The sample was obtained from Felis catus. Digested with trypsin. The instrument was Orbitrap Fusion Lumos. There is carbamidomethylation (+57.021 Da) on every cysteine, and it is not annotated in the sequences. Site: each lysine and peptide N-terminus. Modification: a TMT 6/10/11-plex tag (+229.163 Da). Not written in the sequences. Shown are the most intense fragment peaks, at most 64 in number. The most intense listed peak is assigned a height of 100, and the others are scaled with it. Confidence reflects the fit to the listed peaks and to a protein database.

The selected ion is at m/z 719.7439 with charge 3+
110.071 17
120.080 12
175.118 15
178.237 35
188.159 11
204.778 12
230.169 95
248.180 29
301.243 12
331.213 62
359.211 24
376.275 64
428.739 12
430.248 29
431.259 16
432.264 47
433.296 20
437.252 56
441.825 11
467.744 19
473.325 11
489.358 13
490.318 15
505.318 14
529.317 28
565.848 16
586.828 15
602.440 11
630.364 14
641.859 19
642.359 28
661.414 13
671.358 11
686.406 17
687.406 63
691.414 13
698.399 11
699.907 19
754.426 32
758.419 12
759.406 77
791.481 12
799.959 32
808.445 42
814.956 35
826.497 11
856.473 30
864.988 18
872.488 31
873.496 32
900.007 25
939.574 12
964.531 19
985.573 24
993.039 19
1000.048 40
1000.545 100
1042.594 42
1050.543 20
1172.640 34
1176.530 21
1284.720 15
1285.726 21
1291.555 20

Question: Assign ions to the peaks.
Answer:
230.169	tag ion
759.406	b5
376.275	y1
331.213	y3^2
437.252	y5^2
1042.594	b8
814.956	y12^2
1172.640	y8
873.496	y5
872.488	b6
856.473	y5-NH3
430.248	b2
529.317	b3
900.007	y14^2
985.573	b7
359.211	b1
1285.726	y9
699.907	y10^2
1284.720	b10
586.828	y8^2
505.318	y2
630.364	b4
661.414	y3
428.739	y5-NH3^2

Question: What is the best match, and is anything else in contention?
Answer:
* EAVTEILGIEPDREK, probability 99%

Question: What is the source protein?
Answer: Translin (TSN, A0ABI7WKY0), residues 179 to 193.

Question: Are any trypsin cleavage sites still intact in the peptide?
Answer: Number missed: 1, directly after R13.